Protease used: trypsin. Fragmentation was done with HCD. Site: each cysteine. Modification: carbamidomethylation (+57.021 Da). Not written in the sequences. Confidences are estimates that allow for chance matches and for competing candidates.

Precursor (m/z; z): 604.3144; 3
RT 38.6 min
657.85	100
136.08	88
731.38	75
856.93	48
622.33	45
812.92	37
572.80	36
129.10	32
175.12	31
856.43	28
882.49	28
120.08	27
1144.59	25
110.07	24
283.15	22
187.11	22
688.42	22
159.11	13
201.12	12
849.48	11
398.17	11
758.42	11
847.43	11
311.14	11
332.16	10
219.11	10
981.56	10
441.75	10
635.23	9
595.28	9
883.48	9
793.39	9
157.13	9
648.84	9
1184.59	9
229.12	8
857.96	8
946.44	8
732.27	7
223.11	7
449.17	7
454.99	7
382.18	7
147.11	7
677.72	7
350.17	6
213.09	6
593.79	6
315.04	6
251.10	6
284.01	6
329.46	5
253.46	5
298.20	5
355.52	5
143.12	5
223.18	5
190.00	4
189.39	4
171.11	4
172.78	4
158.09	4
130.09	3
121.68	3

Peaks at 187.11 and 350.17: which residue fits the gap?
The interval measures 163.06 and matches tyrosine (Y), residue mass 163.06.

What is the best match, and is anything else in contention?
VSYFAVFDGHGGIRASK
Estimated confidence: almost certain

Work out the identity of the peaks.
110.07 = H immonium; 120.08 = F immonium; 129.10 = y1-H2O; 130.09 = y1-NH3; 136.08 = Y immonium; 143.12 = AV-CO internal; 147.11 = y1; 159.11 = a2; 171.11 = AV internal; 187.11 = b2; 219.11 = FA internal; 223.11 = SY-CO internal; 251.10 = SY internal; 283.15 = YF-CO internal; 311.14 = YF internal; 332.16 = b3-H2O; 350.17 = b3; 382.18 = YFA internal; 398.17 = SYF internal; 441.75 = y9++; 572.80 = y11++; 622.33 = y12++; 648.84 = y13-H2O++; 657.85 = y13++; 688.42 = y7; 731.38 = y14++; 812.92 = y15++; 847.43 = y16-H2O++; 856.43 = y16++; 856.93 = y16++ isotope; 882.49 = y9; 1144.59 = y11

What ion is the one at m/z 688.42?
The signal at m/z 688.42 corresponds to y7, namely the last 7 residues (GGIRASK), charge 1+.